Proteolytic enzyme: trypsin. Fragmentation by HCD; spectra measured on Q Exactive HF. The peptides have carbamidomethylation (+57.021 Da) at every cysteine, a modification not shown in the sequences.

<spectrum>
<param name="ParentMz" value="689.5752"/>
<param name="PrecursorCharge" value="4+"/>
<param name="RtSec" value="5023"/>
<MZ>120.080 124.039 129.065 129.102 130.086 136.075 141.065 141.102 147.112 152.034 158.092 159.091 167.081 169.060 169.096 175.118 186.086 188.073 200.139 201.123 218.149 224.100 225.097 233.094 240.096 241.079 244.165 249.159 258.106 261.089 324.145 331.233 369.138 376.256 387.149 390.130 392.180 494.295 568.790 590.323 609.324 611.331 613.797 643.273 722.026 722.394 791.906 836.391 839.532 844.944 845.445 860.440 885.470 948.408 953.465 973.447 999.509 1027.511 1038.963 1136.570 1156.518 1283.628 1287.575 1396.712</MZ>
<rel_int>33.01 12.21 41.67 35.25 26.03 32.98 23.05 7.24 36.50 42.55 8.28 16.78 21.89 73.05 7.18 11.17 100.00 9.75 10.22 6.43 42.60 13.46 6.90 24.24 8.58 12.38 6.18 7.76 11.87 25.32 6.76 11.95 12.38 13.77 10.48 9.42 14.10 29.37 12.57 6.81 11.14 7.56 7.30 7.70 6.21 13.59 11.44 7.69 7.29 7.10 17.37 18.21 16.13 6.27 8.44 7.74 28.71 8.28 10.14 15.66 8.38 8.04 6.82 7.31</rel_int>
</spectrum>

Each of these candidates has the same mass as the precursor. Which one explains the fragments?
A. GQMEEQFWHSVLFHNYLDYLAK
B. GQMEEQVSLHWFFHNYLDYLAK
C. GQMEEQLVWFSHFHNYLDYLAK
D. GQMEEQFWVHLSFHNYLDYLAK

A; GQMEEQFWHSVLFHNYLDYLAK. Matched fragment ions of the b and y series: 15 for A, 12 for B, 12 for C and 13 for D.

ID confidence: 0.99
Peak annotations:
* 120.080 = imm. F
* 129.102 = y(1)-H2O
* 130.086 = y(1)-NH3
* 136.075 = imm. Y
* 147.112 = y(1)
* 158.092 = a(2)
* 159.091 = imm. W
* 169.060 = b(2)-NH3
* 186.086 = b(2)
* 200.139 = y(2)-H2O
* 201.123 = y(2)-NH3
* 218.149 = y(2)
* 225.097 = internal-HS
* 233.094 = internal-ME-CO
* 240.096 = internal-EQ-H2O
* 258.106 = internal-EQ
* 261.089 = internal-ME
* 324.145 = internal-WH
* 331.233 = y(3)
* 369.138 = internal-EEQ-H2O
* 387.149 = internal-EEQ
* 390.130 = internal-MEE
* 392.180 = internal-YLD
* 494.295 = y(4)
* 568.790 = y(9)²⁺
* 609.324 = y(5)
* 722.394 = y(6)
* 791.906 = y(13)²⁺
* 860.440 = y(14)²⁺
* 885.470 = y(7)
* 999.509 = y(8)
* 1136.570 = y(9)
* 1283.628 = y(10)
* 1396.712 = y(11)